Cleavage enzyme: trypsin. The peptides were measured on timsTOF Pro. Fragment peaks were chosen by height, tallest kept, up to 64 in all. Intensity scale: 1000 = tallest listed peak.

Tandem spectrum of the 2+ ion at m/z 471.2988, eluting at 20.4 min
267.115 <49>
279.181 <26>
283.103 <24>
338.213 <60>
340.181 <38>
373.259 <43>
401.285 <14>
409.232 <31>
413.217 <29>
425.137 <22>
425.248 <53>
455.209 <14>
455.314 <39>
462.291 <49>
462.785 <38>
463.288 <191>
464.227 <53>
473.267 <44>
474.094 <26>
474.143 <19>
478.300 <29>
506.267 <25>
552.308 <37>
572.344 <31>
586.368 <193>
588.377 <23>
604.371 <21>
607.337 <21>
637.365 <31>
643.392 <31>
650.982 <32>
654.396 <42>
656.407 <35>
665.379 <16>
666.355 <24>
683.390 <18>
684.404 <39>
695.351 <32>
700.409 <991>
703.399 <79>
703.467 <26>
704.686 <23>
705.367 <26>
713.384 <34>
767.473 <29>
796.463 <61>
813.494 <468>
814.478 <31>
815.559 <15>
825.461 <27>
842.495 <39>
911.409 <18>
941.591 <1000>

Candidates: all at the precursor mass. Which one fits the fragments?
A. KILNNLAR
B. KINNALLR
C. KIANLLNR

Choose B, KINNALLR.

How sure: 99%
Ion assignments: 338.213 [b3-H2O] | 401.285 [y3] | 413.217 [internal-INNA] | 462.291 [precursor-H2O++] | 462.785 [precursor-NH3++] | 586.368 [y5] | 637.365 [b6-NH3] | 654.396 [b6] | 683.390 [y6-NH3] | 700.409 [y6] | 767.473 [b7] | 796.463 [y7-NH3] | 813.494 [y7] | 941.591 [precursor]